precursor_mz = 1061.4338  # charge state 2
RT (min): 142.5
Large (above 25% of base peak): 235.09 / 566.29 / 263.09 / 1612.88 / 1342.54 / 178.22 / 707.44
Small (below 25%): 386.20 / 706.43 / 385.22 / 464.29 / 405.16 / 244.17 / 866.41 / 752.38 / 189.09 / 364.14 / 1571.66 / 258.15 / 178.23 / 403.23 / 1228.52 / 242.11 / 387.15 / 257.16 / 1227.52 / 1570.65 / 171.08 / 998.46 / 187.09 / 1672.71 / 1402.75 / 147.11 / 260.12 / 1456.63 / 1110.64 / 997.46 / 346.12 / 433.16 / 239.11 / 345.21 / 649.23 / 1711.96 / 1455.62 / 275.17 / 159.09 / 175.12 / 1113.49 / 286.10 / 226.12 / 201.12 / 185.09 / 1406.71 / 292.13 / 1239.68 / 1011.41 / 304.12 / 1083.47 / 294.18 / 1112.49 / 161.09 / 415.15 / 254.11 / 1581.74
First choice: C[Methylthio]ITSTDIDDDMNWYQQK
Probability correct: 99%
Also possible: none found
Calculated monoisotopic mass: 2120.8489 Da
Precursor mass error: +1.9 ppm
Explained intensity: 65%
Bond coverage: 14 of 16
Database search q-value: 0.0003
Peak assignments:
| m/z | ion |
|---|---|
| 147.11 | y1 |
| 159.09 | imm. W |
| 161.09 | internal TS-CO |
| 171.08 | internal TS-H2O |
| 189.09 | internal TS |
| 235.09 | a2 |
| 257.16 | y2-H2O |
| 258.15 | y2-NH3 |
| 263.09 | b2 |
| 275.17 | y2 |
| 286.10 | internal STD-H2O |
| 292.13 | internal YQ |
| 304.12 | internal STD |
| 346.12 | b3-H2O |
| 364.14 | b3 |
| 385.22 | y3-H2O |
| 386.20 | y3-NH3 |
| 403.23 | y3 |
| 405.16 | internal TSTD |
| 433.16 | b4-H2O |
| 566.29 | y4 |
| 649.23 | b6-H2O |
| 752.38 | y5 |
| 866.41 | y6 |
| 997.46 | y7 |
| 998.46 | y7 M+1 |
| 1112.49 | y8 |
| 1113.49 | y8 M+1 |
| 1227.52 | y9 |
| 1228.52 | y9 M+1 |
| 1342.54 | y10 |
| 1455.62 | y11 |
| 1456.63 | y11 M+1 |
| 1570.65 | y12 |
| 1571.66 | y12 M+1 |

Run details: Species: Mus musculus. The sample: strain: TSGFP trophoblast stem cell line; material: trophoblast stem cells; genotype: Tbl1x-3xFlag overexpression; treatment: PD0325901; dose: 3 µM; extract: anti-FLAG co-immunoprecipitation of nuclear extract, on-bead digest; method: Orbitrap Fusion Lumos. The sample was digested using trypsin. Fragmentation was carried out by HCD.